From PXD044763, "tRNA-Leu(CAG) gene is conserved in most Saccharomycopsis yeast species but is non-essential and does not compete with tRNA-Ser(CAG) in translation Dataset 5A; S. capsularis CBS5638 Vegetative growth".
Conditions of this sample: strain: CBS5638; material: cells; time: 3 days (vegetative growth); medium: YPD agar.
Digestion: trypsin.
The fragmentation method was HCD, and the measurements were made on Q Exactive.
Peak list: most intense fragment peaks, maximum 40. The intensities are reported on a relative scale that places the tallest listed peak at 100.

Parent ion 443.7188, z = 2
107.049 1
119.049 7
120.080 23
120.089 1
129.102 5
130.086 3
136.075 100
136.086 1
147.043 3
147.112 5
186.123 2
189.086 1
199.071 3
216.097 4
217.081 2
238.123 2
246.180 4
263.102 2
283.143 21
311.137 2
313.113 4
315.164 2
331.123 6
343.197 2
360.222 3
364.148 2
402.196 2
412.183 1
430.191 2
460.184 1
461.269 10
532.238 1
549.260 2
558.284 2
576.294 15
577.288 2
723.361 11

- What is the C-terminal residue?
  Residue: lysine (K).

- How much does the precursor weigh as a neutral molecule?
  Taking the proton mass 1.00728 off the m/z and then multiplying by 2 gives 885.423 Da.

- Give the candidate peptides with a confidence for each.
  {"YFDTNVK": 0.99}

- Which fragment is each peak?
  Imm-F 120.080; y1-18 129.102; y1-17 130.086; Imm-Y 136.075; y1 147.112; internal-DT-28 189.086; internal-DT-18 199.071; internal-TN 216.097; internal-DT 217.081; y2 246.180; internal-FD 263.102; a2 283.143; b2 311.137; internal-DTN-18 313.113; internal-TNV 315.164; internal-DTN 331.123; y3-17 343.197; y3 360.222; internal-FDT 364.148; internal-DTNV 430.191; y4 461.269; y5-18 558.284; y5 576.294; y6 723.361

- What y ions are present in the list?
  y1, y2, y3, y4, y5 and y6.

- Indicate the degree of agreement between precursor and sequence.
  Computed m/z 443.7189, giving -0.2 ppm error.